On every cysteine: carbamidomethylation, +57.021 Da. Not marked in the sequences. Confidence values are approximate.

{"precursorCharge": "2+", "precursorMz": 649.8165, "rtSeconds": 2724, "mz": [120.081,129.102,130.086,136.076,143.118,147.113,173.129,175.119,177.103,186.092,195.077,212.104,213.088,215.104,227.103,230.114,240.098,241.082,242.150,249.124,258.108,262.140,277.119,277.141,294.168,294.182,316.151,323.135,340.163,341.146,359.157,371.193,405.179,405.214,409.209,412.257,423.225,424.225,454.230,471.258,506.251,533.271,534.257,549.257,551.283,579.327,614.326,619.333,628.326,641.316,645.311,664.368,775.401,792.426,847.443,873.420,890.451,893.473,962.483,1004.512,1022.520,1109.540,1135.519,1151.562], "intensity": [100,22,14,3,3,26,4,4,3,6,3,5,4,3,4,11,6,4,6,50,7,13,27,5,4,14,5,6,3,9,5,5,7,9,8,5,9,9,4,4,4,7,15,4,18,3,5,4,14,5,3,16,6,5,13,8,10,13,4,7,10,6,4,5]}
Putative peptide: FEQ[Deamidated]TQIQEFK (almost certain, 99%)
Mass error: -0.5 ppm | Explained intensity: 69% | Precursor neutral mass: 1297.618 Da | Order not shown by the fragments: none
Peak identities: {"immonium F": 120.08, "y1-H2O": 129.10, "y1-NH3": 130.09, "y1": 147.11, "internal TQ-H2O": 212.10, "internal TQ": 230.11, "internal QE-H2O": 240.10, "internal QI": 242.15, "a2": 249.12, "internal QE": 258.11, "b2": 277.12, "y2": 294.18, "internal Q[Deamidated]TQ-H2O": 341.15, "internal Q[Deamidated]TQ": 359.16, "internal IQE": 371.19, "internal QEF": 405.18, "y3-H2O": 405.21, "y3": 423.23, "internal TQIQ": 471.26, "y4-H2O": 533.27, "y4-NH3": 534.26, "y4": 551.28, "y5": 664.37, "y6-NH3": 775.40, "y6": 792.43, "y7": 893.47, "y8-H2O": 1004.51, "y8": 1022.52, "y9": 1151.56}

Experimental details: Source species: Homo sapiens. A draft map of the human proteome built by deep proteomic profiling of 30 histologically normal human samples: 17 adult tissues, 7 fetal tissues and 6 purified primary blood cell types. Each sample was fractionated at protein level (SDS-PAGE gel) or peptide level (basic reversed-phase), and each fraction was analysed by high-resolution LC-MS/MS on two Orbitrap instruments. Conditions of this sample: clinical group: histologically normal; time: adult; material: heart; extract: basic reversed-phase peptide fractionation; method: basic reversed-phase fractionation, LTQ Orbitrap Elite; fraction: 18. MS2 fragmentation method: HCD.